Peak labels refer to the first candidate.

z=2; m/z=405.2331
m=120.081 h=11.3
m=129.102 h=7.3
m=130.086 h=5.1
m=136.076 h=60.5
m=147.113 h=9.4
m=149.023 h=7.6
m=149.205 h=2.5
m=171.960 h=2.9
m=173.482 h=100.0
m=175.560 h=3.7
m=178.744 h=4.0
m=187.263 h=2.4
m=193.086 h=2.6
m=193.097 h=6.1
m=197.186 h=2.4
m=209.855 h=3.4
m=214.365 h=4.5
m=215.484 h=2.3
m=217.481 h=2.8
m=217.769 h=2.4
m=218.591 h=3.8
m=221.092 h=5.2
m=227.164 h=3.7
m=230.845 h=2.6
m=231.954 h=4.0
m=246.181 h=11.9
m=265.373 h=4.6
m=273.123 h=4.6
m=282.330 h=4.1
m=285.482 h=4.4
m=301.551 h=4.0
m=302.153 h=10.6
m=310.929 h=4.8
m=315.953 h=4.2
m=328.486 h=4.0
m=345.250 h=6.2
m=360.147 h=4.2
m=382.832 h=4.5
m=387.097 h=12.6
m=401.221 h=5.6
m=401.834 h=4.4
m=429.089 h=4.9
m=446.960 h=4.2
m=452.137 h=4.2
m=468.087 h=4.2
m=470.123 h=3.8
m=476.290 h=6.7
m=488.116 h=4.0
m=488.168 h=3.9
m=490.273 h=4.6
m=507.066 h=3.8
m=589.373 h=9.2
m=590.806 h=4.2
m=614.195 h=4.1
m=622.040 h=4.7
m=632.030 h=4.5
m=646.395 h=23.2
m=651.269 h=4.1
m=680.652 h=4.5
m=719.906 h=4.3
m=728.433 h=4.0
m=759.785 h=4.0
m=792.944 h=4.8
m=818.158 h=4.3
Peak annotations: y1 at 147.11 | y2 at 246.18 | y3 at 345.25 | y4 at 476.29 | y5 at 589.37 | y6 at 646.40 | b2 at 221.09 | y1-H2O at 129.10 | y1-NH3 at 130.09 | a2 at 193.10 | GLM internal at 302.15 | GLMV internal at 401.22 | imm(Y) at 136.08
Ranked matches:
#1 YGLMVVK (prob. 99%)
Mods: none
Chemical formula: C38H64N8O9S
Calculated monoisotopic mass: 808.4517 Da
Explained intensity: 35%
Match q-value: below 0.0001
Source protein: CCT-theta (CHLRE_03g168450v5, A8IF08)
Protein positions: 309-315
Species: Chlamydomonas reinhardtii
Order taken from the database: none

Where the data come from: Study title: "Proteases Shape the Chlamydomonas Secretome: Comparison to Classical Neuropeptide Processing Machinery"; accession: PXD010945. Sample origin: Chlamydomonas reinhardtii. Soluble mating secretome separated by SDS-PAGE, gel slices in-gel digested with trypsin; nanoUPLC C18 reversed-phase, 3-35% acetonitrile gradient, Orbitrap Fusion DDA; Mascot search. The protease here was trypsin. Instrument = Orbitrap Fusion; fragmentation = HCD.